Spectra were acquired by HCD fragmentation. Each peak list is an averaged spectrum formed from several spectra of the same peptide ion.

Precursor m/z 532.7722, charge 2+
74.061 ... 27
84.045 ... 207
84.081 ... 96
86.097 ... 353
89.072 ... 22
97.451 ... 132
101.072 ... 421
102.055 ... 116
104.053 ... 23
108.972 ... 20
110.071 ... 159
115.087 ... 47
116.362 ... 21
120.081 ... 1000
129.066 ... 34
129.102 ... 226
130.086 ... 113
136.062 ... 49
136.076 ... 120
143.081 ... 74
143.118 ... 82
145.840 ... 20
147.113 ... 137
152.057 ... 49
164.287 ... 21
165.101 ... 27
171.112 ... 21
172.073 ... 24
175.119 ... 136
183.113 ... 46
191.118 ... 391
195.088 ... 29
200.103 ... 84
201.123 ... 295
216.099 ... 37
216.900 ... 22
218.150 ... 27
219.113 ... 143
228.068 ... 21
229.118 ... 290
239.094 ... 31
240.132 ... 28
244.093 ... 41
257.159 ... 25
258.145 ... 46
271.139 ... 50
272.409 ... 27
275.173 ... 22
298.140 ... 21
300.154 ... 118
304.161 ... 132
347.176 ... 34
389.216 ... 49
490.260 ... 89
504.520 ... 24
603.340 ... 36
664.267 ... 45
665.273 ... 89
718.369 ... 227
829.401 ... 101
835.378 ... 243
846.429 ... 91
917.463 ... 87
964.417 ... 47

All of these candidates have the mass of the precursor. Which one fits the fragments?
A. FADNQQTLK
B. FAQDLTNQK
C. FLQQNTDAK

(B)

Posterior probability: 0.99
Explained peaks:
y1+	147.113
y2+	275.173
y3+	389.216
y4+	490.260
y5+	603.340
y6+	718.369
y7+	846.429
y8+	917.463
b2+	219.113
b3+	347.176
y1-H2O+	129.102
y1-NH3+	130.086
y2-H2O+	257.159
y2-NH3+	258.145
y7-NH3+	829.401
a2+	191.118
AQ internal	200.103
DL-CO internal	201.123
TN internal	216.099
DL internal	229.118
QD internal	244.093
imm T	74.061
imm Q-NH3	84.045
imm K-NH3	84.081
imm L/I	86.097
imm Q	101.072
imm F	120.081